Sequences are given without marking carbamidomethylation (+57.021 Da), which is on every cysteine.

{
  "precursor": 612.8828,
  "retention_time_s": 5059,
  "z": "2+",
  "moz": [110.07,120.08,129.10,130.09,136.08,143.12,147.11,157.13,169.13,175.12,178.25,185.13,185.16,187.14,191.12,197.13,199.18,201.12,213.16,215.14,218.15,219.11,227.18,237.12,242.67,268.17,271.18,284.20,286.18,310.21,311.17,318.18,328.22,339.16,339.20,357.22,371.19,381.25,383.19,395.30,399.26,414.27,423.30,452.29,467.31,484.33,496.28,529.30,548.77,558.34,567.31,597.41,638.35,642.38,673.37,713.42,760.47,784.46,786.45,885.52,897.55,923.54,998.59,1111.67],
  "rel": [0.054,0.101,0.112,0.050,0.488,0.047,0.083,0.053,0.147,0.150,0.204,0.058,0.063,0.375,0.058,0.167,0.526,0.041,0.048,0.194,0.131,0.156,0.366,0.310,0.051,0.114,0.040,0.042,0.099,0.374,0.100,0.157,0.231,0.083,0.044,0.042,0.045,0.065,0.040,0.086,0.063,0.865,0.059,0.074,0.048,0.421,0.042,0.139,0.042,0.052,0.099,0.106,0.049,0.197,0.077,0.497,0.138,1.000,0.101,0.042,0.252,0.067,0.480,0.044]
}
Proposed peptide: LLTIAALDPVAK (prob. 99%)
Calculated mass: 1223.7489 Da | Error: +1.7 ppm | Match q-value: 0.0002 | Termini: one end was not made by the enzyme | Residues whose order the peaks leave open: P9-V10
Ion assignments: 129.10 -> y1-H2O | 130.09 -> y1-NH3 | 147.11 -> y1 | 157.13 -> IA-CO internal | 169.13 -> PV-CO internal | 185.13 -> IA internal | 187.14 -> LT-CO internal | 197.13 -> PV internal | 199.18 -> a2 | 201.12 -> y2-NH3 | 215.14 -> LT internal | 218.15 -> y2 | 227.18 -> b2 | 268.17 -> PVA internal | 286.18 -> TIA internal | 310.21 -> b3-H2O | 328.22 -> b3 | 357.22 -> y7^2 | 371.19 -> AALD internal | 383.19 -> DPVA internal | 399.26 -> LTIA internal | 414.27 -> y4 | 423.30 -> b4-H2O | 529.30 -> y5 | 642.38 -> y6 | 713.42 -> y7 | 784.46 -> y8 | 897.55 -> y9 | 998.59 -> y10 | 1111.67 -> y11

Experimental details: This one is from Moorella thermoacetica ATCC 39073. The sample: strain: ATCC 39073. Protease used: trypsin. Fragmentation by HCD; spectra measured on Orbitrap Fusion Lumos.